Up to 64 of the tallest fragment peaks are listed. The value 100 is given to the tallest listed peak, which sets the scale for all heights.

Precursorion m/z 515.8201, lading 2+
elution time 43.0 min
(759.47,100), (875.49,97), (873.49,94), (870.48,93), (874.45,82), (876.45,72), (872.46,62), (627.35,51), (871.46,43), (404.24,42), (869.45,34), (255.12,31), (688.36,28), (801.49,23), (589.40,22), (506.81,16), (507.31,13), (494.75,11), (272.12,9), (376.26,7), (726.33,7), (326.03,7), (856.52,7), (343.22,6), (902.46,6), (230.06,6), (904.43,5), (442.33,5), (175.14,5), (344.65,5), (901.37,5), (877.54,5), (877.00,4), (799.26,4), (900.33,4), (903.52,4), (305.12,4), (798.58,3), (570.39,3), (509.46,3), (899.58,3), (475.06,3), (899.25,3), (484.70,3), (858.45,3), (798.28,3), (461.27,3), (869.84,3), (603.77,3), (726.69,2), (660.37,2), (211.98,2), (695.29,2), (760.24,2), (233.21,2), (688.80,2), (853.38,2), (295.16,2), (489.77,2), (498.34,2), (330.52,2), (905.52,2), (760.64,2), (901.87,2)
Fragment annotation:
175.14 y1 +R
272.12 y2 +P
343.22 y3 +A
442.33 y4 +V
570.39 y5 +Q
627.35 y6 +G
404.24 b1 +[+304.2071]-V
461.27 b2 +G
589.40 b3 +Q
688.36 b4 +V
759.47 b5 +A
856.52 b6 +P
255.12 y2-NH3
376.26 a1
506.81 p-H2O^2
Interpretation: [+304.2071]-VGQVAPR (almost certain)
PTMs: a TMTpro tag on the N-terminus; Error: +0.1 ppm; Bond coverage: 6 of 6; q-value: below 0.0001; Species: Streptomyces formicae; Neutral mass: 1029.626 Da; Residues whose order the peaks leave open: none

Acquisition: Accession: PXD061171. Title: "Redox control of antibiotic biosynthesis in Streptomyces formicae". This one is from Streptomyces formicae. Experimental condition: material: whole-cell biomass; medium: SFM agar; time: 5 days growth. Protein cleavage by trypsin. Fragmentation: CID; instrument: Orbitrap Eclipse. Low-resolution MS/MS; allow 0.5 m/z on fragment masses.